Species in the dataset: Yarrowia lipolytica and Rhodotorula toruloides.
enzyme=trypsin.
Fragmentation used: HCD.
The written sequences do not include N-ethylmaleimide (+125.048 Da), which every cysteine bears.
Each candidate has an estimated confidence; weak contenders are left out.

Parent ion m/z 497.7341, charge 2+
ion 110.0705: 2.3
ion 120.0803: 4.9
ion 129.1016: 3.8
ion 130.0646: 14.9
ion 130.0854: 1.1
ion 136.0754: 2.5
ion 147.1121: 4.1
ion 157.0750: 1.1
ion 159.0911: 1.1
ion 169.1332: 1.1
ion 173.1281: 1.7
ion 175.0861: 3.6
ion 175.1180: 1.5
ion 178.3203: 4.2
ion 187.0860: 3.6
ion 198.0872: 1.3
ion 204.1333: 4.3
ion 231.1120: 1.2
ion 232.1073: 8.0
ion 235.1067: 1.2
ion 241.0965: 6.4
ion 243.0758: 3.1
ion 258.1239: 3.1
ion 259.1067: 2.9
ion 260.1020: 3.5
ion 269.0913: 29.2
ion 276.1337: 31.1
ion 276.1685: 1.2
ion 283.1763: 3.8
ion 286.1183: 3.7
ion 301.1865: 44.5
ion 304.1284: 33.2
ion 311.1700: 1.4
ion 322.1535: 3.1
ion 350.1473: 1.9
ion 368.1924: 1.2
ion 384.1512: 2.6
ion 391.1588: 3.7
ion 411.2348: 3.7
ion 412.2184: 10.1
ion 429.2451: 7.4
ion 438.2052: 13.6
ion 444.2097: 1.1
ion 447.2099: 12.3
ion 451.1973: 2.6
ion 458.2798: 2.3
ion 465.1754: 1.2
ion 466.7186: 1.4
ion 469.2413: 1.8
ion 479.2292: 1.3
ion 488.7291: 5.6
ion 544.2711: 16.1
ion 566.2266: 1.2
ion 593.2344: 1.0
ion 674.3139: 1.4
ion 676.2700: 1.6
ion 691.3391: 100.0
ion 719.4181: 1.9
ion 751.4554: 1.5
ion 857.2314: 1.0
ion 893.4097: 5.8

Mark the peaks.
147.1121 is y1 +K, 204.1333 is y2 +G, 301.1865 is y3 +P, 429.2451 is y4 +Q, 544.2711 is y5 +D, 691.3391 is y6 +F, 893.4097 is y7 +W(+15.99), 447.2099 is y7²⁺, 304.1284 is b2 +TW(+15.99), 451.1973 is b3 +F, 566.2266 is b4 +D, 129.1016 is y1-H2O, 130.0854 is y1-NH3, 283.1763 is y3-H2O, 411.2348 is y4-H2O, 412.2184 is y4-NH3, 674.3139 is y6-NH3, 438.2052 is y7-H2O²⁺, 286.1183 is b2-H2O, 676.2700 is b5-H2O, 276.1337 is a2, 488.7291 is precursor-H2O²⁺, 322.1535 is internal-W(+15.99)F-CO, 350.1473 is internal-W(+15.99)F, 391.1588 is internal-FDQ, 465.1754 is internal-W(+15.99)FD, 593.2344 is internal-W(+15.99)FDQ, 120.0803 is imm. F, 159.0911 is imm. W

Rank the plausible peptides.
TW(+15.99)FDQPGK [fairly confident, 90%]

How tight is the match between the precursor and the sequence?
By calculation the m/z is 497.7351, which means an error of -2.0 ppm.

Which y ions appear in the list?
y1, y2, y3, y4, y5, y6 and y7.